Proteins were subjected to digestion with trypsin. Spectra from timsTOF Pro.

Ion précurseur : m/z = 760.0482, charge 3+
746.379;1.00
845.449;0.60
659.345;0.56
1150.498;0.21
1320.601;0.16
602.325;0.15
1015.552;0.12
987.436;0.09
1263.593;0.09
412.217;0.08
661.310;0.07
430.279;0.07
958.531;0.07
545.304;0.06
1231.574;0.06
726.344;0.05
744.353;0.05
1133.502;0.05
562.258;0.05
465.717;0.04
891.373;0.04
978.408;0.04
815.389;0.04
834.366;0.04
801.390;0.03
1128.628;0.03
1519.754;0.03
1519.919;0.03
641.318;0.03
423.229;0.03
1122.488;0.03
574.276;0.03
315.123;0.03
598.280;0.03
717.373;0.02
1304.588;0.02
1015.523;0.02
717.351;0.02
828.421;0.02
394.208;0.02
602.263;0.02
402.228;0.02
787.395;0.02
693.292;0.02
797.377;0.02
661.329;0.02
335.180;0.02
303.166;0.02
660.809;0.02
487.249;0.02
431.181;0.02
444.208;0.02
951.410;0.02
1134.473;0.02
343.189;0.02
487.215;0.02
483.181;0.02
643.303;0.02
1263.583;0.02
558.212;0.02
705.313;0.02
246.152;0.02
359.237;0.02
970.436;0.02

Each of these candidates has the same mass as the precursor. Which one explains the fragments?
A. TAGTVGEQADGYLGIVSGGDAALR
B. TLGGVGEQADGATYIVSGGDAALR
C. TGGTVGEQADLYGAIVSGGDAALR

Option A. Per candidate, the matched b and y ions number 18 for A, 10 for B and 10 for C.

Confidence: confident, 99%
Peak assignments:
359.24 y3
412.22 b5-H2O
423.23 y9(2+)
430.28 y4
487.25 b6
545.30 y5
598.28 b7-H2O
602.33 y6
659.35 y7
726.34 b8-H2O
744.35 b8
746.38 y8
787.40 a9
797.38 b9-H2O
815.39 b9
828.42 y9-NH3
845.45 y9
958.53 y10
987.44 b11
1015.55 y11
1128.63 y12
1150.50 b12
1263.58 b13
1320.60 b14